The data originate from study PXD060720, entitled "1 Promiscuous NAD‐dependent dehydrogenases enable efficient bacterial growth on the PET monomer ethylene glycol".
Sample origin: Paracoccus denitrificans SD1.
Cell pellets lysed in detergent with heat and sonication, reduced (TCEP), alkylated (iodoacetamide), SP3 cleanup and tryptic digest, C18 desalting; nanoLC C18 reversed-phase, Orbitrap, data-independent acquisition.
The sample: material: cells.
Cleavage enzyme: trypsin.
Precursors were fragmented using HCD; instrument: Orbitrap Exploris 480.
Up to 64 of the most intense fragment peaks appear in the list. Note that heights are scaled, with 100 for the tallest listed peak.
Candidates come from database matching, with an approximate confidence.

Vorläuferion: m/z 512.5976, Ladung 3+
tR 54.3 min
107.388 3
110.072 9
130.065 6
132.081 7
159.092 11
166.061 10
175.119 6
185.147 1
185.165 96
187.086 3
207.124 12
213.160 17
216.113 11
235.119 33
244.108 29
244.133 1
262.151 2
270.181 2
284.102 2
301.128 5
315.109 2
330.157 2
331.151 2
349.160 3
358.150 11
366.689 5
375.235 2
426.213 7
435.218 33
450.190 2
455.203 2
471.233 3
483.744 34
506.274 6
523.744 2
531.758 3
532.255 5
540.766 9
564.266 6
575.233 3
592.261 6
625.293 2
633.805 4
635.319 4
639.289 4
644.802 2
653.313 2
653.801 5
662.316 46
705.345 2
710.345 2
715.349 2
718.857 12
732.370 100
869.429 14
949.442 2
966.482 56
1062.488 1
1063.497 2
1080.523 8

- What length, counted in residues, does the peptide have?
  13 residues.

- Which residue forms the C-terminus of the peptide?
  R (arginine).

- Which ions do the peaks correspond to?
  732.370 (y6+), 185.165 (a2+), 966.482 (y8+), 662.316 (y11++), 483.744 (y8++), 435.218 (y7++), 235.119 (int PH), 244.108 (int GW), 213.160 (b2+), 869.429 (y7+), 207.124 (int PH-CO), 718.857 (y12++), 216.113 (int GW-CO), 358.150 (int GWN), 159.092 (imm W), 540.766 (y9++), 110.072 (imm H), 1080.523 (y9+), 426.213 (y7-H2O++), 175.119 (y1+), 506.274 (y4+), 532.255 (y9-NH3++), 366.689 (y6++), 653.801 (y11-NH3++), 301.128 (int WN), 635.319 (y5+), 633.805 (y10++), 349.160 (int NPH), 531.758 (y9-H2O++), 471.233 (int IGWN), 625.293 (y10-NH3++), 710.345 (y12-NH3++), 715.349 (y6-NH3+), 455.203 (int GWNP), 1063.497 (y9-NH3+), 653.313 (y11-H2O++), 262.151 (y2+), 270.181 (b3+), 375.235 (y3+)

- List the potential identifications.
  VIGWNPHPEMLSR (confidence 99%)

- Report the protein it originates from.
  Iminosuccinate reductase (bhcD, A1B8Z0), residues 155 to 167.

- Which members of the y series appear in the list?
  y1, y2, y3, y4, y5, y6, y7, y8, y9, y10, y11 and y12.

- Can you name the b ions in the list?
  b2 and b3.